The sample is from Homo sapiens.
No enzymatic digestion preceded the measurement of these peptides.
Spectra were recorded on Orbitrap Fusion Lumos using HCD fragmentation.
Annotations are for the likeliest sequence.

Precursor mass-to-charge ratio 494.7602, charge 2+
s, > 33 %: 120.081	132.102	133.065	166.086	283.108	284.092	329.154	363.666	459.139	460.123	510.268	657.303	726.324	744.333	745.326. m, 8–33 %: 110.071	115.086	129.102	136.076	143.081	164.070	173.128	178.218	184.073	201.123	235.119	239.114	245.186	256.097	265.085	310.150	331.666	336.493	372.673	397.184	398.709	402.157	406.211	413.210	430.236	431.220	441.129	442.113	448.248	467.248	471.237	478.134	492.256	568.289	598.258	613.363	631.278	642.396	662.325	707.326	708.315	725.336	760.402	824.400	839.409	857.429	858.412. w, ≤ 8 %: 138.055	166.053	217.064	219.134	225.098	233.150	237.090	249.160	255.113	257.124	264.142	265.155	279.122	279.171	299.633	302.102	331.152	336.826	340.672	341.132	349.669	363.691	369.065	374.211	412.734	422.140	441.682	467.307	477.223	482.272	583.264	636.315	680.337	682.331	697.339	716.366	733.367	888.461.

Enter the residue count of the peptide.
Residues: 9.

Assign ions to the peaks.
ion	m/z
y1 +L	132.102
y2 +L	245.186
b2 +TH	239.114
b3 +A	310.150
b4 +S	397.184
b5 +I	510.268
b6 +M(+15.99)	657.303
b6++	329.154
b7 +S	744.333
b7++	372.673
b8 +L	857.429
b5-H2O	492.256
b7-CH4SO	680.337
b7-H2O	726.324
b7-H2O++	363.666
b8-H2O	839.409
a5	482.272
imm H	110.071

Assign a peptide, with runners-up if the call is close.
THASIM(+15.99)SLL
Confidence in the match: 99%
Runners-up: nothing close

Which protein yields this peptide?
Adenosine receptor A3 (ADORA3, P0DMS8), residues 94 to 102.

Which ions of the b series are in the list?
b2, b3, b4, b5, b6, b7 and b8.

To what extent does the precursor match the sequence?
Compared with the calculated m/z (494.7602), the error amounts to -0.1 ppm.